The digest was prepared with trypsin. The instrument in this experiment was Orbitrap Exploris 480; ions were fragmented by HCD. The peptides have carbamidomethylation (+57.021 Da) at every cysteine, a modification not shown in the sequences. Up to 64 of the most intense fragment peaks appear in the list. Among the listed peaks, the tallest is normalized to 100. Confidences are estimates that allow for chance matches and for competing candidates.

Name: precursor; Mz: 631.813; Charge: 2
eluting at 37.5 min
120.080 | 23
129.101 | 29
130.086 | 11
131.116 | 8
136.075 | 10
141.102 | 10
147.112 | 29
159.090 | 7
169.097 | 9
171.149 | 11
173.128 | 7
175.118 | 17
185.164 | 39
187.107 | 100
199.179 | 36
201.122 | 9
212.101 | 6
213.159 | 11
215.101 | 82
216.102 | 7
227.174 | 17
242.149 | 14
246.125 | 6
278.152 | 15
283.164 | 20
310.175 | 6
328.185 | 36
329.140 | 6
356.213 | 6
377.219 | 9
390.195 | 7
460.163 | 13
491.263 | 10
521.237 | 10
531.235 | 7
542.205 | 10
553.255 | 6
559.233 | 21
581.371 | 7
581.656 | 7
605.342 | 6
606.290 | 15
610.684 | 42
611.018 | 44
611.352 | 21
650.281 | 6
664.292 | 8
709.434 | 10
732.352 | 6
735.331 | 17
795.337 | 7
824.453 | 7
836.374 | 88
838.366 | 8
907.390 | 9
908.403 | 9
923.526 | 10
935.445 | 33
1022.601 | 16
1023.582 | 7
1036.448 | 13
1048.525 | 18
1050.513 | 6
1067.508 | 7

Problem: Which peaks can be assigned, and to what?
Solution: y_1-H2O (129.101) | y_1-NH3 (130.086) | y_1 (147.112) | int. VT-CO (173.128) | int. VL-CO (185.164) | a_2 (187.107) | int. VT (201.122) | int. VL (213.159) | b_2 (215.101) | y_2 (278.152) | b_3-H2O (310.175) | b_3 (328.185) | y_3 (377.219) | int. TEDN (460.163) | y_4 (491.263) | y_5 (606.290) | y_6 (735.331) | y_7 (836.374) | y_8 (935.445) | y_9 (1048.525)

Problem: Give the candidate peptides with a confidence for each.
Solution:
1. N(deam)VLVTEDNVMK [0.98]

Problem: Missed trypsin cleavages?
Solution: No missed cleavages.

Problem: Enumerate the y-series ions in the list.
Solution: y1, y2, y3, y4, y5, y6, y7, y8 and y9.

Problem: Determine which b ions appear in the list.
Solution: b2 and b3.